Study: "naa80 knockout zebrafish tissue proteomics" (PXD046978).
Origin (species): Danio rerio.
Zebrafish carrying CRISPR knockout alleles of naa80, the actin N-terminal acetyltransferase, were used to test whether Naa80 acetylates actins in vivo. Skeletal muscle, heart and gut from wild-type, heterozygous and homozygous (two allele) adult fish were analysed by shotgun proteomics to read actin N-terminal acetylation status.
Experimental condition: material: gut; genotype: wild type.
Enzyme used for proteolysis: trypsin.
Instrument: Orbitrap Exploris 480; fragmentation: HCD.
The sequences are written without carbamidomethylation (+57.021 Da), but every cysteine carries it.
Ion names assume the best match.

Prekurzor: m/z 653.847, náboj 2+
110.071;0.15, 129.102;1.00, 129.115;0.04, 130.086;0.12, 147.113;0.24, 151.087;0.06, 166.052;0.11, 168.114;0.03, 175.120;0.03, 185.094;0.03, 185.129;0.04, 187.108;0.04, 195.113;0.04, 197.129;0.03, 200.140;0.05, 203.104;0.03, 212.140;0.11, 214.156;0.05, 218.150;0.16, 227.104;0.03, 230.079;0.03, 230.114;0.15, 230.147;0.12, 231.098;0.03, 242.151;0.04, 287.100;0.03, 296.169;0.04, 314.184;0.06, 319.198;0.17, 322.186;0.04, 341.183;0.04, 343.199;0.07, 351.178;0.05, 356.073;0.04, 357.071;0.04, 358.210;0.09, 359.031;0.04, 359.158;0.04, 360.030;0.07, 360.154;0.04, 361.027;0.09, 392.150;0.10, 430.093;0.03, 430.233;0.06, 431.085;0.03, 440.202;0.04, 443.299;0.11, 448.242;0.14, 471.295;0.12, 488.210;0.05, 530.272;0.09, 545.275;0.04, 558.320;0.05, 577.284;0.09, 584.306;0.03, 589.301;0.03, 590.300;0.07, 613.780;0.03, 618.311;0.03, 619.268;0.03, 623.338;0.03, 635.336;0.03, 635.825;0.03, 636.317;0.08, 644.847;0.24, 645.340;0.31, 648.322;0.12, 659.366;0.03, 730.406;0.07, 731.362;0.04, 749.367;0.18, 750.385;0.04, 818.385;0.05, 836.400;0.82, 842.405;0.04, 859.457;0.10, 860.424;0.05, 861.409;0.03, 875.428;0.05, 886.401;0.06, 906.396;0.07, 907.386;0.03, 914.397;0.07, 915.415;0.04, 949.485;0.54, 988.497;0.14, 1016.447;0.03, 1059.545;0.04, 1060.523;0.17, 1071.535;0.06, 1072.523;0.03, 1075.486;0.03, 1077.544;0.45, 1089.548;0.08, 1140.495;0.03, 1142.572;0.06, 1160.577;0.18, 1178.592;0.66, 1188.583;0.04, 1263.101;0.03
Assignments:
y1 +K: 147.113
y2 +A: 218.150
y3 +T: 319.198
y4 +E: 448.242
y5 +E: 577.284
y6 +A: 648.322
y7 +T: 749.367
y8 +S: 836.400
y9 +I: 949.485
y10 +Q: 1077.544
y11 +T: 1178.592
b2 +KT: 230.147
b3 +Q: 358.210
b4 +I: 471.295
b5 +S: 558.320
b6 +T: 659.366
b7 +A: 730.406
b8 +E: 859.457
b8(2+): 430.233
b9 +E: 988.497
b10 +T: 1089.548
b10(2+): 545.275
b11 +A: 1160.577
y1-18: 129.102
y1-17: 130.086
y2-18: 200.140
y7-18: 731.362
y8-18: 818.385
y10-18: 1059.545
y10-17: 1060.523
y10-18(2+): 530.272
b2-18: 212.140
b3-17: 341.183
b10-18: 1071.535
b10-17: 1072.523
b11-18: 1142.572
a4: 443.299
precursor-18(2+): 644.847
precursor-17(2+): 645.340
internal ET-28: 203.104
internal QI-28: 214.156
internal TQ: 230.114
internal ET: 231.098
internal QI: 242.151
internal TQI: 343.199
Peptide call: KTQISTAEETAK (very strong, 99%)
Modifications: none
Molecular formula: C54H95N15O22
Matched intensity: 75%
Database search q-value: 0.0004
Protein: Uncharacterized protein si:ch211-14a17.10 isoform X1 (si:ch211-14a17.10, A0AC58HQF3)
Species: Danio rerio
Precursor neutral mass: 1305.679 Da
Termini: one end was not made by the enzyme
Residues the ladder does not order: none